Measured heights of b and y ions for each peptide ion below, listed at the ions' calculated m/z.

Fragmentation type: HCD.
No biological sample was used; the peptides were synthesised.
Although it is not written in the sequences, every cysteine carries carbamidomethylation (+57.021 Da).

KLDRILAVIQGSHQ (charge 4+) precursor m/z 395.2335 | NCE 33
147.076 (27) "y(1)"
186.087 (3) "y(3)(2+)"
214.598 (2) "y(4)(2+)"
278.627 (4) "y(5)(2+)"
284.135 (45) "y(2)"
313.703 (5) "b(5)(2+)"
370.245 (25) "b(6)(2+)"
371.167 (17) "y(3)"
405.763 (100) "b(7)(2+)"
428.189 (78) "y(4)"
455.298 (71) "b(8)(2+)"
511.840 (3) "b(9)(2+)"
513.314 (6) "b(4)"
556.247 (12) "y(5)"
626.398 (8) "b(5)"
739.482 (11) "b(6)"
810.520 (83) "b(7)"
909.588 (37) "b(8)"

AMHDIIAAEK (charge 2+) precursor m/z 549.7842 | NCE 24
147.113 (8) "y(1)"
203.085 (3) "b(2)"
276.155 (3) "y(2)"
340.144 (13) "b(3)"
347.193 (3) "y(3)"
418.230 (4) "y(4)"
448.745 (100) "y(8)(2+)"
455.171 (5) "b(4)"
514.266 (12) "y(9)(2+)"
531.314 (6) "y(5)"
568.255 (6) "b(5)"
644.398 (5) "y(6)"
681.339 (4) "b(6)"
752.376 (4) "b(7)"
759.425 (21) "y(7)"
823.413 (5) "b(8)"
896.484 (15) "y(8)"
952.456 (6) "b(9)"

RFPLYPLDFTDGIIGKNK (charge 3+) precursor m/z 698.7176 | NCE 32
147.113 (4) "y(1)"
201.118 (2) "b(3)(2+)"
261.156 (11) "y(2)"
280.182 (1) "y(5)(2+)"
304.177 (4) "b(2)"
336.724 (1) "y(6)(2+)"
339.192 (3) "b(5)(2+)"
365.235 (6) "y(7)(2+)"
387.719 (10) "b(6)(2+)"
389.251 (3) "y(3)"
422.748 (3) "y(8)(2+)"
446.272 (22) "y(4)"
473.272 (4) "y(9)(2+)"
501.774 (2) "b(8)(2+)"
514.314 (33) "b(4)"
546.806 (6) "y(10)(2+)"
559.356 (25) "y(5)"
575.308 (3) "b(9)(2+)"
604.320 (3) "y(11)(2+)"
625.832 (2) "b(10)(2+)"
660.862 (1) "y(12)(2+)"
672.440 (4) "y(6)"
677.377 (100) "b(5)"
683.346 (1) "b(11)(2+)"
709.388 (11) "y(13)(2+)"
711.856 (2) "b(12)(2+)"
729.462 (18) "y(7)"
774.430 (1) "b(6)"
790.920 (1) "y(14)(2+)"
844.489 (18) "y(8)"
887.514 (9) "b(7)"
945.536 (18) "y(9)"
974.520 (1) "b(17)(2+)"
1002.541 (40) "b(8)"
1092.605 (7) "y(10)"
1149.609 (6) "b(9)"
1207.632 (15) "y(11)"
1250.657 (1) "b(10)"
1320.716 (3) "y(12)"
1365.684 (4) "b(11)"
1417.769 (3) "y(13)"
1422.705 (7) "b(12)"
1535.789 (2) "b(13)"

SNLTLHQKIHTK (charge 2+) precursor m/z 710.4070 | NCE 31
147.113 (12) "y(1)"
202.082 (95) "b(2)"
248.160 (60) "y(2)"
315.166 (38) "b(3)"
385.219 (70) "y(3)"
416.214 (39) "b(4)"
446.262 (14) "y(7)(2+)"
498.303 (25) "y(4)"
502.804 (15) "y(8)(2+)"
529.298 (12) "b(5)"
553.327 (34) "y(9)(2+)"
586.830 (50) "b(10)(2+)"
609.870 (29) "y(10)(2+)"
626.398 (28) "y(5)"
637.354 (49) "b(11)(2+)"
666.357 (30) "b(6)"
666.891 (8) "y(11)(2+)"
754.457 (34) "y(6)"
794.416 (25) "b(7)"
891.516 (100) "y(7)"
922.510 (24) "b(8)"
1004.600 (42) "y(8)"
1035.595 (33) "b(9)"
1105.648 (42) "y(9)"
1172.653 (25) "b(10)"
1218.732 (6) "y(10)"

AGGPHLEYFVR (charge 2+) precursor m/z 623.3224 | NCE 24
129.066 (1) "b(2)"
175.119 (33) "y(1)"
186.087 (2) "b(3)"
274.187 (6) "y(2)"
283.140 (3) "b(4)"
420.199 (30) "b(5)"
421.256 (11) "y(3)"
482.256 (17) "y(7)(2+)"
486.732 (3) "b(9)(2+)"
530.782 (73) "y(8)(2+)"
533.283 (41) "b(6)"
536.267 (2) "b(10)(2+)"
559.293 (100) "y(9)(2+)"
584.319 (33) "y(4)"
587.804 (54) "y(10)(2+)"
662.326 (27) "b(7)"
713.362 (57) "y(5)"
825.389 (9) "b(8)"
826.446 (46) "y(6)"
963.505 (14) "y(7)"
972.457 (15) "b(9)"
1060.557 (1) "y(8)"
1071.526 (19) "b(10)"
1117.579 (1) "y(9)"

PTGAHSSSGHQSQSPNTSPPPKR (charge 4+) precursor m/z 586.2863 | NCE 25
297.690 (40) "y(5)(2+)"
341.206 (17) "y(6)(2+)"
391.730 (10) "y(7)(2+)"
497.319 (25) "y(4)"
520.898 (9) "b(16)(3+)"
554.580 (25) "b(17)(3+)"
594.372 (100) "y(5)"
648.339 (10) "y(12)(2+)"
675.295 (23) "b(14)(2+)"
681.404 (11) "y(6)"
780.843 (22) "b(16)(2+)"
831.367 (12) "b(17)(2+)"
874.883 (22) "b(18)(2+)"

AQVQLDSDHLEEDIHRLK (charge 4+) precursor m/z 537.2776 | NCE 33
147.113 (10) "y(1)"
200.103 (73) "b(2)"
260.197 (2) "y(2)"
277.182 (14) "y(4)(2+)"
299.171 (3) "b(3)"
333.724 (34) "y(5)(2+)"
391.238 (3) "y(6)(2+)"
416.298 (12) "y(3)"
455.759 (8) "y(7)(2+)"
497.923 (8) "y(12)(3+)"
536.266 (12) "y(13)(3+)"
553.357 (24) "y(4)"
573.960 (15) "y(14)(3+)"
576.822 (15) "y(9)(2+)"
616.646 (3) "y(15)(3+)"
645.352 (28) "y(10)(2+)"
649.669 (2) "y(16)(3+)"
666.441 (13) "y(5)"
702.865 (4) "y(11)(2+)"
746.381 (31) "y(12)(2+)"
781.468 (7) "y(6)"
803.895 (50) "y(13)(2+)"
860.437 (100) "y(14)(2+)"
910.510 (9) "y(7)"
924.466 (10) "y(15)(2+)"
1039.553 (15) "y(8)"
1152.637 (4) "y(9)"

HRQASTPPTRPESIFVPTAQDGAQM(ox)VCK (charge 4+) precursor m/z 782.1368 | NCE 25
147.113 (7) "y(1)"
307.143 (5) "y(2)"
406.212 (3) "y(3)"
520.274 (4) "b(14)(3+)"
526.729 (3) "y(9)(2+)"
553.247 (3) "y(4)"
569.297 (6) "b(15)(3+)"
602.320 (3) "b(16)(3+)"
661.297 (24) "y(12)(2+)"
681.306 (4) "y(5)"
710.832 (3) "y(13)(2+)"
752.343 (4) "y(6)"
779.908 (16) "b(14)(2+)"
809.364 (13) "y(7)"
853.442 (48) "b(15)(2+)"
902.976 (100) "b(16)(2+)"
907.445 (3) "b(25)(3+)"
924.391 (15) "y(8)"
1002.026 (10) "b(18)(2+)"
1037.545 (9) "b(19)(2+)"
1052.450 (10) "y(9)"
1123.487 (5) "y(10)"
1224.535 (3) "y(11)"
1321.588 (8) "y(12)"

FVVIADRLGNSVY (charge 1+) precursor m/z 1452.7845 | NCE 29
247.144 (4) "b(2)"
346.213 (8) "b(3)"
459.297 (3) "b(4)"
530.334 (3) "b(5)"
645.361 (3) "b(6)"
652.330 (2) "y(6)"
801.462 (13) "b(7)"
808.431 (100) "y(7)"
914.546 (3) "b(8)"
923.458 (2) "y(8)"
971.567 (3) "b(9)"
994.495 (2) "y(9)"
1085.610 (4) "b(10)"
1172.642 (5) "b(11)"
1206.648 (3) "y(11)"
1271.711 (16) "b(12)"

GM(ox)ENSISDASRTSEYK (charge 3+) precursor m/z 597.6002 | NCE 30
147.113 (12) "y(1)"
205.064 (27) "b(2)"
310.176 (29) "y(2)"
334.107 (7) "b(3)"
439.219 (1) "y(3)"
448.150 (1) "b(4)"
471.238 (13) "y(8)(2+)"
526.251 (1) "y(4)"
528.751 (5) "y(9)(2+)"
535.182 (1) "b(5)"
572.267 (42) "y(10)(2+)"
627.298 (2) "y(5)"
628.810 (23) "y(11)(2+)"
672.326 (43) "y(12)(2+)"
729.347 (49) "y(13)(2+)"
793.868 (100) "y(14)(2+)"
870.432 (3) "y(7)"
941.469 (7) "y(8)"
1056.496 (4) "y(9)"
1143.528 (17) "y(10)"
1256.612 (2) "y(11)"
1343.644 (1) "y(12)"

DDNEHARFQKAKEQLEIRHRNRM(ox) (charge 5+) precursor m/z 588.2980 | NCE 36
166.053 (75) "y(1)"
231.061 (100) "b(2)"
333.519 (72) "y(7)(3+)"
345.104 (37) "b(3)"
365.182 (13) "y(5)(2+)"
414.228 (6) "y(9)(3+)"
419.676 (25) "b(7)(2+)"
436.197 (8) "y(3)"
456.914 (31) "y(10)(3+)"
474.147 (10) "b(4)"
493.210 (5) "b(8)(2+)"
499.775 (33) "y(7)(2+)"
499.928 (11) "y(11)(3+)"
557.239 (8) "b(9)(2+)"
564.296 (36) "y(8)(2+)"
566.306 (58) "y(13)(3+)"
609.004 (17) "y(14)(3+)"
611.206 (19) "b(5)"
620.838 (19) "y(9)(2+)"
684.867 (18) "y(10)(2+)"
700.713 (9) "y(16)(3+)"
749.389 (22) "y(11)(2+)"
776.426 (9) "y(18)(3+)"
813.436 (11) "y(12)(2+)"
848.955 (8) "y(13)(2+)"

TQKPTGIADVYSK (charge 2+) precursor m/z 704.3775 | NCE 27
147.113 (6) "y(1)"
230.114 (68) "b(2)"
234.145 (9) "y(2)"
358.208 (12) "b(3)"
397.208 (8) "y(3)"
455.261 (2) "b(4)"
496.277 (9) "y(4)"
525.777 (4) "y(10)(2+)"
556.309 (2) "b(5)"
589.824 (54) "y(11)(2+)"
611.304 (6) "y(5)"
631.325 (2) "b(12)(2+)"
653.854 (2) "y(12)(2+)"
682.341 (9) "y(6)"
726.414 (3) "b(7)"
852.446 (4) "y(8)"
912.479 (5) "b(9)"
953.494 (5) "y(9)"
1011.547 (3) "b(10)"
1050.547 (100) "y(10)"
1174.610 (3) "b(11)"
1178.642 (13) "y(11)"